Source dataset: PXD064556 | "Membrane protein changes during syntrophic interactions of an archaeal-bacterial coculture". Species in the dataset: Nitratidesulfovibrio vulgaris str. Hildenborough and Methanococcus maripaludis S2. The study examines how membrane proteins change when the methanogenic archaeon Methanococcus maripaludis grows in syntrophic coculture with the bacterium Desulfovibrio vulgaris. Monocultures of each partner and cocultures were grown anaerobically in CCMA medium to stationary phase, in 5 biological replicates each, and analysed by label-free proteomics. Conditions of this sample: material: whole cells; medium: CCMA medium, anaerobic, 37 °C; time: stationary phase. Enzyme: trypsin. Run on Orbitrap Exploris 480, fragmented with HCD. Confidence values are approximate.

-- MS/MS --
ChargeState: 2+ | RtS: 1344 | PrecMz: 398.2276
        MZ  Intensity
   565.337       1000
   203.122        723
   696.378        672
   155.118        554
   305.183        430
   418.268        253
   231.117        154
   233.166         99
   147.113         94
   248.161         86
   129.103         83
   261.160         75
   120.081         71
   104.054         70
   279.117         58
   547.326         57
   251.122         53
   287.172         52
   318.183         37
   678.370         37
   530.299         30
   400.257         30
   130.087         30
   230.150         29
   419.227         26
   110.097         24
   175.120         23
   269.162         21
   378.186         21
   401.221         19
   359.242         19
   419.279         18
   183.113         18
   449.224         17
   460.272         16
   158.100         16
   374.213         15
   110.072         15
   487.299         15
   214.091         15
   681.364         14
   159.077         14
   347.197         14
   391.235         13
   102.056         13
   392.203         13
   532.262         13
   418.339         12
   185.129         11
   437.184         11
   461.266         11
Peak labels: 104.054 (imm(M)), 120.081 (imm(F)), 129.103 (y1-H2O), 130.087 (y1-NH3), 147.113 (y1), 159.077 (internal GT), 203.122 (a2), 230.150 (y2-H2O), 231.117 (b2), 233.166 (internal FI-CO), 248.161 (y2), 251.122 (internal MF-CO), 261.160 (internal FI), 279.117 (internal MF), 287.172 (y3-H2O), 305.183 (y3), 318.183 (internal FIG), 378.186 (b3), 392.203 (internal MFI), 400.257 (y4-H2O), 418.268 (y4), 449.224 (internal MFIG), 547.326 (y5-H2O), 565.337 (y5), 678.370 (y6-H2O), 696.378 (y6)
Rank 1: VMFIGTK [secure]
Modified residues: none
Elemental formula: C37H62N8O9S
Calculated monoisotopic mass: 794.4360 Da
Precursor error: +5.8 ppm
Intensity explained: 82%
Order taken from the database: none